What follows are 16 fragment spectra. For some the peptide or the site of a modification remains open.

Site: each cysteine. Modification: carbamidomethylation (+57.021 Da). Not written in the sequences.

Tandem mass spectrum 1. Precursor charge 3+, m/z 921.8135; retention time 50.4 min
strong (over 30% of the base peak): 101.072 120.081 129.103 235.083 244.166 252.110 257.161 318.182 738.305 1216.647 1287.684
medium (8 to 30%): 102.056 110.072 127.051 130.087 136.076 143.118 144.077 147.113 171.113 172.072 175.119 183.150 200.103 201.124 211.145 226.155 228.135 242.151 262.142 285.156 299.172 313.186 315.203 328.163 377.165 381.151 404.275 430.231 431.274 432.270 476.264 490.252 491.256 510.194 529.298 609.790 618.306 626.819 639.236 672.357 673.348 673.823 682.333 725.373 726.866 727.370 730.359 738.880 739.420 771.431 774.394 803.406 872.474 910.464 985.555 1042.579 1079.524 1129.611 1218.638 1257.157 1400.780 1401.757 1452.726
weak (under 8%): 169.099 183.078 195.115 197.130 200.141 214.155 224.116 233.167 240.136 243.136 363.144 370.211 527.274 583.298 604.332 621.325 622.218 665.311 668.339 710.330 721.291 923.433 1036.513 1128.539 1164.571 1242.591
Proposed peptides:
1. NHEEEVKGLQAQIASSGLTVE[Methyl]VDAPK [strong, 90%]
Elemental formula: C118H195N33O43
Mass error: +3.6 ppm
Neutral mass: 2762.419 Da
Assigned peaks: 101.07 -> Q immonium, 102.06 -> E immonium, 110.07 -> H immonium, 129.10 -> y1-H2O, 130.09 -> y1-NH3, 143.12 -> GL-CO internal, 147.11 -> y1, 169.10 -> AP internal, 171.11 -> GL internal, 200.10 -> QA internal, 201.12 -> TV internal, 214.16 -> LQ-CO internal, 224.12 -> a2, 226.16 -> y2-H2O, 235.08 -> b2-NH3, 242.15 -> LQ internal, 243.14 -> VE[Methyl] internal, 244.17 -> y2, 252.11 -> b2, 299.17 -> GLQ internal, 313.19 -> LQA internal, 315.20 -> y3, 328.16 -> QAQ internal, 363.14 -> b3-H2O, 370.21 -> GLQA internal, 381.15 -> b3, 430.23 -> y4, 510.19 -> b4, 529.30 -> y5, 609.79 -> b11-NH3++, 618.31 -> b11++, 622.22 -> b5-NH3, 639.24 -> b5, 672.36 -> y6, 673.82 -> b12-NH3++, 682.33 -> b12++, 721.29 -> b6-NH3, 730.36 -> b13-NH3++, 738.31 -> b6, 738.88 -> b13++, 771.43 -> y7, 774.39 -> b14++, 872.47 -> y8, 923.43 -> b8, 985.56 -> y9, 1036.51 -> b9, 1042.58 -> y10, 1129.61 -> y11, 1164.57 -> b10, 1216.65 -> y12, 1287.68 -> y13, 1400.78 -> y14

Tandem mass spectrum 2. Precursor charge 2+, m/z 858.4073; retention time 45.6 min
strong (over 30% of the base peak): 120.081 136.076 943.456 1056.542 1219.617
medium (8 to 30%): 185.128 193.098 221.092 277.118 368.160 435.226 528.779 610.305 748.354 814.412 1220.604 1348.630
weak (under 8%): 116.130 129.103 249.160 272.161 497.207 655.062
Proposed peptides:
1. GYFEYIEENK[Label:13C(6)15N(2)]YSR[Label:13C(6)15N(4)] [very strong, 99%]
Elemental formula: C66[13C]12H108N12[15N]6O25
Mass error: +2.5 ppm
Neutral mass: 1714.800 Da
Assigned peaks: 120.08 -> F immonium, 136.08 -> Y immonium, 185.13 -> y1, 193.10 -> a2, 221.09 -> b2, 272.16 -> y2, 277.12 -> FE internal, 368.16 -> b3, 435.23 -> y3, 497.21 -> b4, 528.78 -> y8++, 610.31 -> y9++, 748.35 -> y11++, 814.41 -> y6, 943.46 -> y7, 1056.54 -> y8, 1219.62 -> y9, 1348.63 -> y10

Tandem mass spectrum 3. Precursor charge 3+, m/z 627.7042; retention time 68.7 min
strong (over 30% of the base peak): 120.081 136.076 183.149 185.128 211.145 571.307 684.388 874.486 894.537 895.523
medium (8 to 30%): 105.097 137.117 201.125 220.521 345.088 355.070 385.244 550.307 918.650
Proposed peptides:
1. K[Label:13C(6)15N(2)]EGGLGPLNIPLLADVTR[Label:13C(6)15N(4)] [strong, 90%]
Elemental formula: C71[13C]12H143N17[15N]6O25
Mass error: +3.1 ppm
Neutral mass: 1880.091 Da
Assigned peaks: 183.15 -> PL-CO internal, 185.13 -> y1, 201.13 -> VT internal, 211.15 -> PL internal, 385.24 -> y3, 550.31 -> b6, 571.31 -> y5, 684.39 -> y6, 874.49 -> b9, 894.54 -> y8

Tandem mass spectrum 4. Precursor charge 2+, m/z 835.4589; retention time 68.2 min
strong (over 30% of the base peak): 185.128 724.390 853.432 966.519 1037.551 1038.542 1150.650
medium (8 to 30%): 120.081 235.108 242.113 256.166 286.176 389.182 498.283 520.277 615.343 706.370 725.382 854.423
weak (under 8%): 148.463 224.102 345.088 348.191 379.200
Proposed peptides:
1. ATSFLLALEPELEAR[Label:13C(6)15N(4)] [very strong, 99%]
Elemental formula: C69[13C]6H122N14[15N]4O24
Mass error: +4.2 ppm
Neutral mass: 1668.903 Da
Assigned peaks: 120.08 -> F immonium, 185.13 -> y1, 235.11 -> SF internal, 242.11 -> b3-H2O, 256.17 -> y2, 348.19 -> SFL internal, 389.18 -> b4-H2O, 520.28 -> b5, 615.34 -> b6-H2O, 706.37 -> y6-H2O, 724.39 -> y6, 853.43 -> y7, 966.52 -> y8, 1037.55 -> y9, 1150.65 -> y10

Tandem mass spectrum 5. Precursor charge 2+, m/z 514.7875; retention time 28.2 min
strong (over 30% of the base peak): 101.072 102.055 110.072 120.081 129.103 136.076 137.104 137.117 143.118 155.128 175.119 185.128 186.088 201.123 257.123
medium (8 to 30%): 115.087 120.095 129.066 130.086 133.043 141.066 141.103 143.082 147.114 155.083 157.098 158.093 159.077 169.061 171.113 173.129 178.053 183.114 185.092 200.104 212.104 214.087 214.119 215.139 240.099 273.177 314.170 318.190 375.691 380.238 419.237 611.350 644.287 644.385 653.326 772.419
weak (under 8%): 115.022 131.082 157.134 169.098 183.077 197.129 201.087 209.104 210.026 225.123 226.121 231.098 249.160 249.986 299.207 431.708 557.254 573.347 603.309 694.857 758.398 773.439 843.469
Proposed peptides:
1. ANAQAAALYK[Label:13C(6)15N(2)] [very strong, 99%]
Elemental formula: C39[13C]6H73N11[15N]2O14
Mass error: +6.1 ppm
Neutral mass: 1027.560 Da
Assigned peaks: 101.07 -> Q immonium, 136.08 -> Y immonium, 137.12 -> y1-H2O, 155.13 -> y1, 158.09 -> a2, 169.06 -> b2-NH3, 186.09 -> b2, 214.12 -> AAA internal, 240.10 -> b3-NH3, 257.12 -> b3, 318.19 -> y2, 573.35 -> y5, 644.39 -> y6, 843.47 -> y8

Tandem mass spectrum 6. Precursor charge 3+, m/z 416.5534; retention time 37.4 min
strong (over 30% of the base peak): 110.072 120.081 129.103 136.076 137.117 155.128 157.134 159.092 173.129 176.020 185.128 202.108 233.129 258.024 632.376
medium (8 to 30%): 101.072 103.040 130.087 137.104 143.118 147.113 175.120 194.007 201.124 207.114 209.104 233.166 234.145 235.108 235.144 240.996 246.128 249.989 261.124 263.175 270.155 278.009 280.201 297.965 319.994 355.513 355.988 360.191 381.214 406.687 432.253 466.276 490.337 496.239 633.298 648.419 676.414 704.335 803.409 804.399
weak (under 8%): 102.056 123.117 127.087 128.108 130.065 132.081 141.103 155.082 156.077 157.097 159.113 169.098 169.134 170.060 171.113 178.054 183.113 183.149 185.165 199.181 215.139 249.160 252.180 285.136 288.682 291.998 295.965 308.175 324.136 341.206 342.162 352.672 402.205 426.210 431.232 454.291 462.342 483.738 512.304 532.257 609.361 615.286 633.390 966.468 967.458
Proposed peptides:
1. IAPYVAHN[Deamidated]FSK [very strong, 99%]
Elemental formula: C59H86N14O16
Mass error: +3.0 ppm
Neutral mass: 1246.638 Da
Assigned peaks: 110.07 -> H immonium, 120.08 -> F immonium, 129.10 -> y1-H2O, 130.09 -> y1-NH3, 136.08 -> Y immonium, 147.11 -> y1, 157.13 -> a2, 185.13 -> b2, 234.15 -> y2, 352.67 -> y6++, 360.19 -> PYV internal, 381.21 -> y3, 402.21 -> y7++, 431.23 -> APYV internal, 483.74 -> y8++, 496.24 -> y4, 615.29 -> y5-H2O, 633.30 -> y5, 704.34 -> y6, 803.41 -> y7, 966.47 -> y8

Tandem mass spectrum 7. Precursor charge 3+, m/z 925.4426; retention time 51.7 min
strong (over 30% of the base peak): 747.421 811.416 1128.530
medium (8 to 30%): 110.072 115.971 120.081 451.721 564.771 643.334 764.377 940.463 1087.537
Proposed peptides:
1. AYHEQLSVAEITNACFEPANQM[Oxidation]VK[Label:13C(6)15N(2)] [strong, 90%]
Elemental formula: C113[13C]6H184N30[15N]2O40S2
Mass error: +4.6 ppm
Neutral mass: 2773.306 Da
Assigned peaks: 110.07 -> H immonium, 120.08 -> F immonium, 564.77 -> b10++, 643.33 -> y5, 747.42 -> y7-CH4SO, 764.38 -> b14++, 811.42 -> y7, 940.46 -> y8, 1087.54 -> y9, 1128.53 -> b10

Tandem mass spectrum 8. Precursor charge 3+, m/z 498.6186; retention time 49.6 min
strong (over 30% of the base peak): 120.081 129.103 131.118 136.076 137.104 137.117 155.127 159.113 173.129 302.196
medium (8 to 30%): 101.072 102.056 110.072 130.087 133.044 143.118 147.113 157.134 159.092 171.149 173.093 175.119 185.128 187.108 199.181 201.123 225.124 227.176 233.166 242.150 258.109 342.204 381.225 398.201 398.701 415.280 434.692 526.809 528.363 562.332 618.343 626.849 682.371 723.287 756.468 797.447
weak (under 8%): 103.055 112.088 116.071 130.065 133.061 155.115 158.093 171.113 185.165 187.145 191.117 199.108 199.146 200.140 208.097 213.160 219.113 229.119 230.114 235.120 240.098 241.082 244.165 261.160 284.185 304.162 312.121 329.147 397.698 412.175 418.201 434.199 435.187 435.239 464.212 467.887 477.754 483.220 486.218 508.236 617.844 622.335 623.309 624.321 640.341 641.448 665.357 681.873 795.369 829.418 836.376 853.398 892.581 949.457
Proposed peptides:
1. LQEACK[Label:13C(6)15N(2)]DILLFK[Label:13C(6)15N(2)] [very strong, 99%]
Elemental formula: C55[13C]12H112N12[15N]4O19S
Mass error: +3.0 ppm
Neutral mass: 1492.834 Da
Assigned peaks: 101.07 -> Q immonium, 102.06 -> E immonium, 120.08 -> F immonium, 133.04 -> C(cam) immonium, 137.12 -> y1-H2O, 155.13 -> y1, 225.12 -> b2-NH3, 242.15 -> b2, 284.19 -> y2-H2O, 302.20 -> y2, 329.15 -> QEA internal, 342.20 -> DIL internal, 412.18 -> CK[Label:13C(6)15N(2)]D internal, 415.28 -> y3, 418.20 -> b7-H2O++, 526.81 -> y8++, 528.36 -> y4, 562.33 -> y9++, 617.84 -> y10-H2O++, 618.34 -> y10-NH3++, 626.85 -> y10++, 641.45 -> y5, 681.87 -> y11-H2O++, 682.37 -> y11-NH3++, 756.47 -> y6, 836.38 -> b7-NH3, 853.40 -> b7, 892.58 -> y7, 949.46 -> b8-NH3

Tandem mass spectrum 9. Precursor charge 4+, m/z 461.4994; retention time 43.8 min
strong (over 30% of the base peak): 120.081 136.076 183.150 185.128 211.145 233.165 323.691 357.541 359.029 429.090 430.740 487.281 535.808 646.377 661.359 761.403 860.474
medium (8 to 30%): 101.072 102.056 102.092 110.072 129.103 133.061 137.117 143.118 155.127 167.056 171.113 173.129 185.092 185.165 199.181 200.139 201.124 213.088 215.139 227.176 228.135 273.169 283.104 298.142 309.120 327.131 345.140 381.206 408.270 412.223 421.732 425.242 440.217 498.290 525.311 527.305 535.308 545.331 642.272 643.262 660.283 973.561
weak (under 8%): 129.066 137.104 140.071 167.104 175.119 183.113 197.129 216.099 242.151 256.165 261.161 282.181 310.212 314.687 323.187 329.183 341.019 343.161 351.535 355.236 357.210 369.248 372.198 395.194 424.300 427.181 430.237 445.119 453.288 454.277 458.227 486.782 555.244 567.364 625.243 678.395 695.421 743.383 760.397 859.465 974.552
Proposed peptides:
1. ETNLDSLPLVDTHSK[Label:13C(6)15N(2)]R[Label:13C(6)15N(4)] [very strong, 99%]
Elemental formula: C65[13C]12H129N17[15N]6O28
Mass error: +4.5 ppm
Neutral mass: 1841.968 Da
Assigned peaks: 102.06 -> a1, 110.07 -> H immonium, 173.13 -> SL-CO internal, 183.11 -> SL-H2O internal, 183.15 -> LP-CO internal, 185.13 -> y1, 200.14 -> NL-CO internal, 201.12 -> SL internal, 211.15 -> LP internal, 213.09 -> b2-H2O, 216.10 -> TN internal, 228.14 -> NL internal, 273.17 -> y4++, 310.21 -> PLV internal, 314.69 -> y5-H2O++, 323.69 -> y5++, 327.13 -> b3-H2O, 329.18 -> TNL internal, 343.16 -> NLD internal, 345.14 -> b3, 357.54 -> y9+++, 372.20 -> y6-H2O++, 381.21 -> y6++, 408.27 -> y3, 421.73 -> y7-H2O++, 425.24 -> PLVD internal, 430.74 -> y7++, 440.22 -> b4-H2O, 458.23 -> b4, 487.28 -> y8++, 535.81 -> y9++, 545.33 -> y4, 555.24 -> b5-H2O, 642.27 -> b6-H2O, 643.26 -> b6-NH3, 646.38 -> y5, 660.28 -> b6, 761.40 -> y6, 860.47 -> y7, 973.56 -> y8

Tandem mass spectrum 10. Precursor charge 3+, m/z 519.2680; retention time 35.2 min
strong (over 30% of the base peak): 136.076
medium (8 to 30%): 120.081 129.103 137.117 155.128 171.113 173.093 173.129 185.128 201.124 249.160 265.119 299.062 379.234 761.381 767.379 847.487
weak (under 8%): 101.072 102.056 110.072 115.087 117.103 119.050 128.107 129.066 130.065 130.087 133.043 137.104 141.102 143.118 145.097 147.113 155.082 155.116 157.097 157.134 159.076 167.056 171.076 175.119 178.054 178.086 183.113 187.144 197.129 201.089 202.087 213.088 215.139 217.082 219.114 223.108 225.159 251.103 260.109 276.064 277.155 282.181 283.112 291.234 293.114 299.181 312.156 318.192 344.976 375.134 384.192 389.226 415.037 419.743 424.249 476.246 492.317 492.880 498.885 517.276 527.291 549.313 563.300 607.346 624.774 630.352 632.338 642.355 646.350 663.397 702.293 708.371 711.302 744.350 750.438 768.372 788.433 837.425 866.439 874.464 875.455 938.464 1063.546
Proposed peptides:
1. YESLTDPSK[Label:13C(6)15N(2)]LDSGK[Label:13C(6)15N(2)] [moderate, 70%]
Neutral mass: 1554.782 Da
Assigned peaks: 102.06 -> E immonium, 136.08 -> Y immonium, 137.12 -> y1-H2O, 155.13 -> y1, 265.12 -> a2, 293.11 -> b2, 299.18 -> y3, 424.25 -> y8++, 527.29 -> y5, 549.31 -> PSK[Label:13C(6)15N(2)]LD internal, 632.34 -> y12++, 663.40 -> y6, 750.44 -> y7, 847.49 -> y8, 1063.55 -> y10

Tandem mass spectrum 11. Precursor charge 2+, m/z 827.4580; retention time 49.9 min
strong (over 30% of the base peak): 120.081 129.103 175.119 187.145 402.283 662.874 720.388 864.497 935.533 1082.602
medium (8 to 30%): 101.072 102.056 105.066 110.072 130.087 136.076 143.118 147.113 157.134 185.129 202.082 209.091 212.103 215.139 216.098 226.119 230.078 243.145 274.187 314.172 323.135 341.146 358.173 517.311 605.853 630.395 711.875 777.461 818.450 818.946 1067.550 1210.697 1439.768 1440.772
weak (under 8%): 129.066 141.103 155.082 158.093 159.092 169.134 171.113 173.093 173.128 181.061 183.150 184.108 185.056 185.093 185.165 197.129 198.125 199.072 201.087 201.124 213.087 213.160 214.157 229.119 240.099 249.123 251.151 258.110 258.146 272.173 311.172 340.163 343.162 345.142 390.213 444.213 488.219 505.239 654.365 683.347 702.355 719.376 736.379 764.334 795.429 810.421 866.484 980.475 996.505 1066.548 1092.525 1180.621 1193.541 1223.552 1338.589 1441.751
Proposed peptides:
1. TLN[Deamidated]NKFASFIDKVR [moderate, 80%]
2. TLNN[Deamidated]KFASFIDKVR [very weak, 20%]
Same sequence; the site is what is uncertain.
Neutral mass: 1652.901 Da
Assigned peaks (best match): 120.08 -> F immonium, 158.09 -> y1-NH3, 175.12 -> y1, 187.15 -> a2, 197.13 -> b2-H2O, 201.12 -> LN[Deamidated]-CO internal, 202.08 -> N[Deamidated]N-CO internal, 215.14 -> b2, 229.12 -> LN[Deamidated] internal, 230.08 -> N[Deamidated]N internal, 243.15 -> NK internal, 274.19 -> y2, 343.16 -> LN[Deamidated]N internal, 358.17 -> N[Deamidated]NK internal, 390.21 -> NKF internal, 402.28 -> y3, 444.21 -> b4, 505.24 -> N[Deamidated]NKF internal, 517.31 -> y4, 605.85 -> y10++, 630.40 -> y5, 654.37 -> y11-NH3++, 662.87 -> y11++, 711.88 -> y12-NH3++, 719.38 -> b6, 720.39 -> y12++, 777.46 -> y6, 818.45 -> parent-H2O++, 818.95 -> parent-NH3++, 864.50 -> y7, 935.53 -> y8, 1082.60 -> y9, 1210.70 -> y10, 1439.77 -> y12, 1440.77 -> y12 iso1

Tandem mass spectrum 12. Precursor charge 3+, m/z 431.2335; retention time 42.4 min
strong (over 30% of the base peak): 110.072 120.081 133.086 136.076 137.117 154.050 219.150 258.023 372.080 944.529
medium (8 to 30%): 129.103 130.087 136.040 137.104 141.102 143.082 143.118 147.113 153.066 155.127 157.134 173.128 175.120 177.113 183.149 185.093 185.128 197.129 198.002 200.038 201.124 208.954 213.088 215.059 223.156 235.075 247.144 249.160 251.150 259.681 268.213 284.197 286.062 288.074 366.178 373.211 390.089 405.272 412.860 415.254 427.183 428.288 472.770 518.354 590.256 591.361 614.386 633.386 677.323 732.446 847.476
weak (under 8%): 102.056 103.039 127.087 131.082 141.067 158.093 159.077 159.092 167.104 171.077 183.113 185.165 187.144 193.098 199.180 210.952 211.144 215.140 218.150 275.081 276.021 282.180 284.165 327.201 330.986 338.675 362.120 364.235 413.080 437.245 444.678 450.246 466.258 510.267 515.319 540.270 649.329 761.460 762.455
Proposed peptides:
1. ISM[Oxidation]PDVDLHLK[Label:13C(6)15N(2)] [very strong, 99%]
Elemental formula: C50[13C]6H94N12[15N]2O18S
Mass error: +4.1 ppm
Neutral mass: 1290.679 Da
Assigned peaks: 110.07 -> H immonium, 137.12 -> y1-H2O, 155.13 -> y1, 173.13 -> a2, 183.11 -> b2-H2O, 201.12 -> b2, 259.68 -> y4++, 268.21 -> y2, 405.27 -> y3, 472.77 -> y8++, 518.35 -> y4, 633.39 -> y5, 732.45 -> y6, 847.48 -> y7, 944.53 -> y8

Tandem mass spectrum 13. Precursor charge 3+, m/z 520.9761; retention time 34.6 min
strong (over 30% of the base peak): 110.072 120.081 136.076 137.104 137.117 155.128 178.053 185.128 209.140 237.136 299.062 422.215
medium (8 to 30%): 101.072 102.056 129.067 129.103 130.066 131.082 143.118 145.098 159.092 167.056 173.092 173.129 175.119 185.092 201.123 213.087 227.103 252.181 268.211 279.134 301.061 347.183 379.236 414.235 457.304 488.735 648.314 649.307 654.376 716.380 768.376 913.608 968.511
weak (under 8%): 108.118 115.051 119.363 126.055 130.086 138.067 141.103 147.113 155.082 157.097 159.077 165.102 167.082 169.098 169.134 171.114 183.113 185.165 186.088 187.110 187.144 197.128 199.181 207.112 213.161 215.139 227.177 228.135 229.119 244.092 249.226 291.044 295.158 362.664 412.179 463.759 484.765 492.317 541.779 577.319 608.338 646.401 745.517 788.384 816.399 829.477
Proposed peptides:
1. HVQGPEPAK[Label:13C(6)15N(2)]EVLLK[Label:13C(6)15N(2)] [weak, 60%]
Neutral mass: 1559.906 Da
Assigned peaks: 101.07 -> Q immonium, 102.06 -> E immonium, 110.07 -> H immonium, 137.12 -> y1-H2O, 155.13 -> y1, 209.14 -> a2, 237.14 -> b2, 268.21 -> y2, 347.18 -> b3-H2O, 422.22 -> b4, 457.30 -> y8++, 646.40 -> PAK[Label:13C(6)15N(2)]EVL internal, 648.31 -> b6, 654.38 -> y12-NH3++, 745.52 -> y6, 816.40 -> b8, 913.61 -> y8

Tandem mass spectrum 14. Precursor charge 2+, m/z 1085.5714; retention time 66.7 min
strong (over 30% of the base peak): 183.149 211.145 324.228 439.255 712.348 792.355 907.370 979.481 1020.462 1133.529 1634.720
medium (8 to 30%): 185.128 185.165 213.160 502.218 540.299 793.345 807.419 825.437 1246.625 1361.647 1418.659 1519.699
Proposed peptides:
1. LVPLLDTGDIIIDGGNSEYR[Label:13C(6)15N(4)] [very strong, 99%]
Elemental formula: C89[13C]6H154N20[15N]4O33
Mass error: +4.1 ppm
Neutral mass: 2169.128 Da
Assigned peaks: 185.13 -> y1, 185.17 -> a2, 213.16 -> b2, 324.23 -> PLL internal, 439.26 -> PLLD internal, 540.30 -> PLLDT internal, 792.36 -> y7, 907.37 -> y8, 979.48 -> y18++, 1020.46 -> y9, 1133.53 -> y10, 1246.63 -> y11, 1361.65 -> y12, 1418.66 -> y13, 1519.70 -> y14, 1634.72 -> y15

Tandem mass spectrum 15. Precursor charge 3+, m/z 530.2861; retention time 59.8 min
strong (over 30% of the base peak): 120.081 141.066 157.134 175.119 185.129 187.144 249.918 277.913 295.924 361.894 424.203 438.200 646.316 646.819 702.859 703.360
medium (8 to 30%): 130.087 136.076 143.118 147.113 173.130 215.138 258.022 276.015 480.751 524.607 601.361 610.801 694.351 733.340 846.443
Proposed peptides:
1. ALIAGGGAPEIELALR + a calcium ion in place of two protons (+37.947 Da) (site open) [weak, 40%]
Neutral mass: 1587.836 Da
Assigned peaks: 157.13 -> a2, 175.12 -> y1, 185.13 -> b2, 480.75 -> y8-H2O++, 524.61 -> parent-NH3+++, 601.36 -> y5, 610.80 -> y12++, 646.32 -> y13++, 646.82 -> y13++ iso1, 694.35 -> y14-NH3++, 702.86 -> y14++, 703.36 -> y14++ iso1

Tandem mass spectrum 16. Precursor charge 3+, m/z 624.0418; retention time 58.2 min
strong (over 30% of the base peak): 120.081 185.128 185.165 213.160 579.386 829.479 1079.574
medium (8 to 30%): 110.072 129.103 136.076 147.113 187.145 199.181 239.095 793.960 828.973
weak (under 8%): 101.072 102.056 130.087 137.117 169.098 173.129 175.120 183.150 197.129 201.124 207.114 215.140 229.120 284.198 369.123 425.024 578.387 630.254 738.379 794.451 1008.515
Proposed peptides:
1. VIAATNR[Label:13C(6)15N(4)]VDILDPALLR[Label:13C(6)15N(4)] [weak, 60%]
Neutral mass: 1869.104 Da
Assigned peaks: 169.10 -> PA internal, 185.13 -> y1, 185.17 -> a2, 201.12 -> DI-CO internal, 213.16 -> b2, 229.12 -> DI internal, 284.20 -> b3, 579.39 -> y5, 793.96 -> y14++, 829.48 -> y15++

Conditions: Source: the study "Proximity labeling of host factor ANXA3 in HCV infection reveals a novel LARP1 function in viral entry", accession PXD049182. Recorded for this sample: organism: Homo sapiens; hepatitis C virus; strain: Huh7.5; material: cell lysate streptavidin pull-down; extract: biotinylated proteins, streptavidin enrichment, in-gel trypsin digest. Cleaved with trypsin. Note that the data were acquired on Q Exactive with HCD fragmentation.